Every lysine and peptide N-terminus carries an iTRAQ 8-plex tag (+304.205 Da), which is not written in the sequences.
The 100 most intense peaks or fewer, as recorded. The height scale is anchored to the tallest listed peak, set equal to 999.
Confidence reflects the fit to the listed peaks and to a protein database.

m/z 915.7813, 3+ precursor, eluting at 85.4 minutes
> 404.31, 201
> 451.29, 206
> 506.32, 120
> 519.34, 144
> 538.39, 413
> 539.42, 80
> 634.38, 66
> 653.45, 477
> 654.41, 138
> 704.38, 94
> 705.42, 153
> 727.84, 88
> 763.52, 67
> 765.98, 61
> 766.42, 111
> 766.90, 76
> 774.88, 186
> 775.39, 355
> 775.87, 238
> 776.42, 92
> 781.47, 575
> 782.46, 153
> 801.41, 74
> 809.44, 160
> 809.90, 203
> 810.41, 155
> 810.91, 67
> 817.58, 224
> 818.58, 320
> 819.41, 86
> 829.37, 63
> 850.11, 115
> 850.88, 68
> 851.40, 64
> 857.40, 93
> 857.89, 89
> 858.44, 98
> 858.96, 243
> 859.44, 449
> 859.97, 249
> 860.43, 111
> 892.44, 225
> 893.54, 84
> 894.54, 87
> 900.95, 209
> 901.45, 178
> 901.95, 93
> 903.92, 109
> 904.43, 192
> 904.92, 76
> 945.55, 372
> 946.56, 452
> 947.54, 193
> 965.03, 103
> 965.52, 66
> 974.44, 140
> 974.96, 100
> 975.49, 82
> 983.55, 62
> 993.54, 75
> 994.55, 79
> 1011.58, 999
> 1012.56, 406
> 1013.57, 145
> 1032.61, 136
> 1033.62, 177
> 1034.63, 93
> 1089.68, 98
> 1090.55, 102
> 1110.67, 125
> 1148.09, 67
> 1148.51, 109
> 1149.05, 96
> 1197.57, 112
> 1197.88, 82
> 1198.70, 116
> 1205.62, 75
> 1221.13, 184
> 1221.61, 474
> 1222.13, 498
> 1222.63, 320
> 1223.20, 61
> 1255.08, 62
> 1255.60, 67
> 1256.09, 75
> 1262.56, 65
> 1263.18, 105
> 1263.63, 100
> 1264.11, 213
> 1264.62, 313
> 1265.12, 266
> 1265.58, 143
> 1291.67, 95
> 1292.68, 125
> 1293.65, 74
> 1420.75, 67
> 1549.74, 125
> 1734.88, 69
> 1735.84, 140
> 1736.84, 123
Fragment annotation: 1011.58 -> y6+ | 781.47 -> y4+ | 653.45 -> y3+ | 538.39 -> y2+ | 1012.56 -> y6+ iso1 | 945.55 -> b6+ | 818.58 -> b13++ | 858.96 -> b14-H2O++ | 817.58 -> b5+ | 900.95 -> y14++ | 451.29 -> y1+ | 404.31 -> b1+ | 774.88 -> b12++ | 809.44 -> b13-H2O++ | 782.46 -> y4+ iso1 | 519.34 -> b2+ | 654.41 -> y3+ iso1 | 1032.61 -> b7+ | 1110.67 -> y7+ | 506.32 -> y6++ | 1197.57 -> y8+ | 965.03 -> y15++ | 1089.68 -> b8+ | 1291.67 -> b10+ | 704.38 -> b4+ | 857.40 -> y13++ | 727.84 -> y10++ | 539.42 -> y2+ iso1 | 994.55 -> y6-NH3+ | 993.54 -> y6-H2O+ | 1734.88 -> b14+ | 763.52 -> y4-H2O+ | 1148.09 -> b19++ | 765.98 -> b12-H2O++
Peptide matches:
#1 VDNALQSGN(+0.98)SQESVTEQDSK (leaning)
#2 VDNALQSGNSQ(+0.98)ESVTEQDSK (doubtful)
These differ only in where the modification sits.

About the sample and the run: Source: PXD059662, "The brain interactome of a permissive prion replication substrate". The analysed material came from Mus musculus. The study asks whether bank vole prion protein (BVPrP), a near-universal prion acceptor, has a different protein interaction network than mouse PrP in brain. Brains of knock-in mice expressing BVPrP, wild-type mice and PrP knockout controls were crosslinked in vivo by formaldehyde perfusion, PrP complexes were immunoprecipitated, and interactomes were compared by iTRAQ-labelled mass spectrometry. Transcardiac 2% formaldehyde perfusion crosslinking; brain lysate immunoprecipitation with anti-PrP Fab (HuM-D18) beads; acid elution, TCEP reduction, 4-vinylpyridine alkylation, trypsin digestion, iTRAQ 8-plex labelling, C18 cleanup; LC-MS/MS on Orbitrap Fusion. Sample details: material: brain; treatment: in vivo formaldehyde crosslinking (transcardiac perfusion); extract: anti-PrP immunoprecipitation eluate (HuM-D18 Fab), tryptic peptides. The peptides result from digestion with trypsin. How were the spectra acquired? On Orbitrap Fusion, using CID. Fragment m/z values are accurate only to about 0.5.